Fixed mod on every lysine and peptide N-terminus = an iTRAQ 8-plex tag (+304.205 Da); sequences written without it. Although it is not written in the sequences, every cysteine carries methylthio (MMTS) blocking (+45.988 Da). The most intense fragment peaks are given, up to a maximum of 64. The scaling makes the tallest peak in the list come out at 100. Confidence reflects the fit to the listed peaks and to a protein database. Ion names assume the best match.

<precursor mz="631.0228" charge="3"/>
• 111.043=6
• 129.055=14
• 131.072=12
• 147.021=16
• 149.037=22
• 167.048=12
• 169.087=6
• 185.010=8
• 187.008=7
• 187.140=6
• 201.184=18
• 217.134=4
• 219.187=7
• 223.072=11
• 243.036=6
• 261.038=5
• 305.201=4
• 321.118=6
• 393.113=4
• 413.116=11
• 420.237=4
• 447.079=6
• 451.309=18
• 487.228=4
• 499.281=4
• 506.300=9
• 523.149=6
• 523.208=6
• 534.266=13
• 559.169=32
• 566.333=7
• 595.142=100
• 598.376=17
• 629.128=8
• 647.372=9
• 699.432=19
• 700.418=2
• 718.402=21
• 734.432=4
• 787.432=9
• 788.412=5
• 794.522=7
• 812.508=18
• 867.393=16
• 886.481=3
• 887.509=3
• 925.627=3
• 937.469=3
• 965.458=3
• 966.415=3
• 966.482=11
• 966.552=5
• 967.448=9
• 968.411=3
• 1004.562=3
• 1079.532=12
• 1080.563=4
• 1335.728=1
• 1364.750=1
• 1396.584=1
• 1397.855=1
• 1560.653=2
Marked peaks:
  718.402 b4
  699.432 y3
  812.508 y4
  451.309 y1
  598.376 y2
  867.393 b5
  1079.532 b7
  966.482 b6
  647.372 b3
  794.522 y4-H2O
  420.237 b1
Candidates:
  DNIACVILTFK (almost certain)
Mods: only the fixed ones
Calculated mass: 1890.0568 Da
Intensity explained: 25%
Bond coverage: 9 of 10
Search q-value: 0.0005
Observed mass: 1890.047 Da
Residues whose order the peaks leave open: N2-I3

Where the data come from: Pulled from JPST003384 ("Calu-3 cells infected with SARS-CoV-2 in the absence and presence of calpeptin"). The specimen is from Homo sapiens. Recorded for this sample: strain: Calu-3; material: cells. The peptides result from digestion with trypsin. Instrument used: TripleTOF 5600.